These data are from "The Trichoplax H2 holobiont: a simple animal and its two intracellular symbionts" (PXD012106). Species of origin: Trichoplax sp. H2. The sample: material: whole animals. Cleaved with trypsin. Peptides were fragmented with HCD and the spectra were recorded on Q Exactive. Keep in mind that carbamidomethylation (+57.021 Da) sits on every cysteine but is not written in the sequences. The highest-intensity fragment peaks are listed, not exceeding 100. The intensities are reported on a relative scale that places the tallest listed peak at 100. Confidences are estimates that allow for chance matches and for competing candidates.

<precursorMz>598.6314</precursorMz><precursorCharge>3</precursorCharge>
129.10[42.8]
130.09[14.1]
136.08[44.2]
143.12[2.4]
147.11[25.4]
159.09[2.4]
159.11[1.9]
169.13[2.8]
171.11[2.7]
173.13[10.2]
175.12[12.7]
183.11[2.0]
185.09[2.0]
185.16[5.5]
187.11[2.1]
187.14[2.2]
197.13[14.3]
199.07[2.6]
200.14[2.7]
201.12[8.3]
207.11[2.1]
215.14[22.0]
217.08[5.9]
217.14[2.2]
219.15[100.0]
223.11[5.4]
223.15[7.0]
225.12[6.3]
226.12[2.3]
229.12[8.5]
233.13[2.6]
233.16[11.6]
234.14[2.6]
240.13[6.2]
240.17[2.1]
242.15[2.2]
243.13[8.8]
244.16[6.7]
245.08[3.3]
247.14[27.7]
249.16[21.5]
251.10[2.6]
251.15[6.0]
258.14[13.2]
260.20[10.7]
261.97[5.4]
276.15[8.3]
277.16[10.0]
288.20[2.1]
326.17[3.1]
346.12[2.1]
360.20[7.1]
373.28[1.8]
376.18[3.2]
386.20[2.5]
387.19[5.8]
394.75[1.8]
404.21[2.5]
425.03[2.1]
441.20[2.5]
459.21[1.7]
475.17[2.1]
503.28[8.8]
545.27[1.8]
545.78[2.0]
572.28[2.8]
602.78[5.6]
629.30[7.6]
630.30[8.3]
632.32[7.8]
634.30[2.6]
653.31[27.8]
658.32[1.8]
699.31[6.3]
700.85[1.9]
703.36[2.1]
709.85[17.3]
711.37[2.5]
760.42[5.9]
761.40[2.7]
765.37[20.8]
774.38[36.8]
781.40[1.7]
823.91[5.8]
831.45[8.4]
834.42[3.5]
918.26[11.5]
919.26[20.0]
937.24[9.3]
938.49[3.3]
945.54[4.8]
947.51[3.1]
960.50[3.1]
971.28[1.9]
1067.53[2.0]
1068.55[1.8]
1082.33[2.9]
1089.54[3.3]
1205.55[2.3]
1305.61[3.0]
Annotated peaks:
129.10  y1-H2O
130.09  y1-NH3
147.11  y1
187.14  internal LT-CO
197.13  internal LT-H2O
199.07  internal TD-H2O
200.14  internal AK
201.12  internal VE-CO
215.14  internal LT
217.08  internal TD
219.15  a2
225.12  internal EL-H2O
229.12  internal VE
243.13  internal EL
245.08  internal DE
247.14  b2
258.14  y2-H2O
276.15  y2
346.12  internal TDE
376.18  b3
386.20  y3-H2O
387.19  y3-NH3
404.21  y3
459.21  internal ELTD
475.17  internal TDEE
503.28  y4
545.27  y9^2+
602.78  y10^2+
632.32  y5
653.31  y11^2+
700.85  y12-H2O^2+
709.85  y12^2+
760.42  y6
765.37  y13-H2O^2+
774.38  y13^2+
823.91  y14^2+
831.45  y7
960.50  y8
1089.54  y9
1305.61  y11
Rank 1: FVELTDEEAKEVQEK
Match probability: 99%
Mods: none | Molecular formula: C78H124N18O30 | Theoretical neutral mass: 1792.8731 Da | Explained intensity: 60% | Bonds covered: 14 of 14 | From protein: Nuclear migration protein nudC (TRIADDRAFT_37765, B3RWQ1) | Protein positions: 102-116 | Order taken from the database: none